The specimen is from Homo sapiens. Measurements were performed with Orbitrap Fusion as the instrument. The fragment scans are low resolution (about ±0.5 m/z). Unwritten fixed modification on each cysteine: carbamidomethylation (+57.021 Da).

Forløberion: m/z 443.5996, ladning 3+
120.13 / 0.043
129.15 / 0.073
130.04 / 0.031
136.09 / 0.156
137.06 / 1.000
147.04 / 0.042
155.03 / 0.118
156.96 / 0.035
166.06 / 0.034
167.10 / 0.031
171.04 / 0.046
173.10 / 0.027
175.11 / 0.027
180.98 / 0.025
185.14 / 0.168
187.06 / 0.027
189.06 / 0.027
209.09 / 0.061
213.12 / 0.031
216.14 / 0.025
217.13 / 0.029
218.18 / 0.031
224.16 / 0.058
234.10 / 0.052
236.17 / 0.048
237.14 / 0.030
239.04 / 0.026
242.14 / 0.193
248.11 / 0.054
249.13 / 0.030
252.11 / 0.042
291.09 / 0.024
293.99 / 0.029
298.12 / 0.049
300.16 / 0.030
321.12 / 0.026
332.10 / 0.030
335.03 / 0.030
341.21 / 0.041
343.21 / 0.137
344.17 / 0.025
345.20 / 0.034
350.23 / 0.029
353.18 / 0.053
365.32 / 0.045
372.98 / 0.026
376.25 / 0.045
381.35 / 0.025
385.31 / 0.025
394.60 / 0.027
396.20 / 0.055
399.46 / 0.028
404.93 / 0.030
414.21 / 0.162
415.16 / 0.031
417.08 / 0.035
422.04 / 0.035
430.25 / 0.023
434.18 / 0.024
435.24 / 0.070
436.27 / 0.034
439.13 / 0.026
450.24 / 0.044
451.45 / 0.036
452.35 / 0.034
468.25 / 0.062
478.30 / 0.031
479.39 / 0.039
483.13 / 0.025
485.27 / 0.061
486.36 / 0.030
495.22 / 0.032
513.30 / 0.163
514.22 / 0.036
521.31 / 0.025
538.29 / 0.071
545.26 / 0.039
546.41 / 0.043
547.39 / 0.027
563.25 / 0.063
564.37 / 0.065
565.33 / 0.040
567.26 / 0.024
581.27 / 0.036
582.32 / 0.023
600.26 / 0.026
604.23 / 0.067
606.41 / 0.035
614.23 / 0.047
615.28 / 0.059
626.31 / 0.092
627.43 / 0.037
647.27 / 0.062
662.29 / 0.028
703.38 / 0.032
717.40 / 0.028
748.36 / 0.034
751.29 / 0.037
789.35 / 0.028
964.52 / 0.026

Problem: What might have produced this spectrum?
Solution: VK(+8)ESDK(+8)LVATSK(+8)
Match confidence: confident
Other candidates: none found

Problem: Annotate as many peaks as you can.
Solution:
155.03: y1+
242.14: y2+
343.21: y3+
414.21: y4+
513.30: y5+
626.31: y6+
964.52: y9+
236.17: b2+
567.26: b5+
703.38: b6+
137.06: y1-H2O+
224.16: y2-H2O+
415.16: y4+ isotope
514.22: y5+ isotope
627.43: y6+ isotope

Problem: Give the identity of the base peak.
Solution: The m/z 137.06 peak is y1-H2O+, meaning the last residue (K), charge 1+ after loss of water.